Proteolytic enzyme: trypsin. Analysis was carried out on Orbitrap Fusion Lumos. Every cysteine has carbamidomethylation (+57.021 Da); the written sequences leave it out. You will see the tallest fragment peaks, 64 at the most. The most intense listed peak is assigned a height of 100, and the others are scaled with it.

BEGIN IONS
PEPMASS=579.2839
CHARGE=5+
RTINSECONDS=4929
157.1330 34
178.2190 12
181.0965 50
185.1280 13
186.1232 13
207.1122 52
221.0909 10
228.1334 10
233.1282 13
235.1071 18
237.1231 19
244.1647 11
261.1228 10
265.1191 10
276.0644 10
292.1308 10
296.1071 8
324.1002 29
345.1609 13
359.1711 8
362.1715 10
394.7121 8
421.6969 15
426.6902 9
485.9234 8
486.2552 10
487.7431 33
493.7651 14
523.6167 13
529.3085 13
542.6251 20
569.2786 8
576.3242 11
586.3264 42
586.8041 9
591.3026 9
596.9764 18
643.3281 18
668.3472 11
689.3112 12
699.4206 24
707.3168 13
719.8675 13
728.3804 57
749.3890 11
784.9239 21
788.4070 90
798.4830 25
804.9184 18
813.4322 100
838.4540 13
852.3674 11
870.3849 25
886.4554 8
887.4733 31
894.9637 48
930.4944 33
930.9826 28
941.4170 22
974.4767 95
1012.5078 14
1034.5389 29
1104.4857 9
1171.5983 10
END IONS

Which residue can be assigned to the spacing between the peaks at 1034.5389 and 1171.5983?
Gap of 137.0594 observed, consistent with residue mass 137.0589 for histidine (H).

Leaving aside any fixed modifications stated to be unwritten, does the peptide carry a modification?
No, none to report.

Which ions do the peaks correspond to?
186.1232 [internal GK] | 207.1122 [internal YA-28] | 221.0909 [internal YG] | 228.1334 [internal LN] | 233.1282 [internal PY-28] | 235.1071 [internal YA] | 237.1231 [internal YT-28] | 261.1228 [internal PY] | 265.1191 [internal YT] | 292.1308 [internal AYG] | 296.1071 [a2] | 324.1002 [b2] | 362.1715 [internal PYT] | 394.7121 [y6^2] | 426.6902 [b7-18^2] | 485.9234 [y12^3] | 486.2552 [y12^3 isotope] | 523.6167 [y13^3] | 542.6251 [y14^3] | 576.3242 [y4] | 596.9764 [y15^3] | 643.3281 [y10^2] | 719.8675 [y12-17^2] | 728.3804 [y12^2] | 784.9239 [y13^2] | 788.4070 [y6] | 804.9184 [y14-17^2] | 813.4322 [y14^2] | 852.3674 [b7-18] | 870.3849 [b7] | 886.4554 [y15-17^2] | 887.4733 [y7] | 894.9637 [y15^2] | 930.4944 [y16^2] | 1034.5389 [y8] | 1104.4857 [b9] | 1171.5983 [y9]

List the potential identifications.
1) YCGKPYTYAYGLGLNHFVPDRLCK, 98%

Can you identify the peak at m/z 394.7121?
It is y6^2 at m/z 394.7121: the last 6 residues (PDRLCK), charge 2+.

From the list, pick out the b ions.
b2, b7 and b9.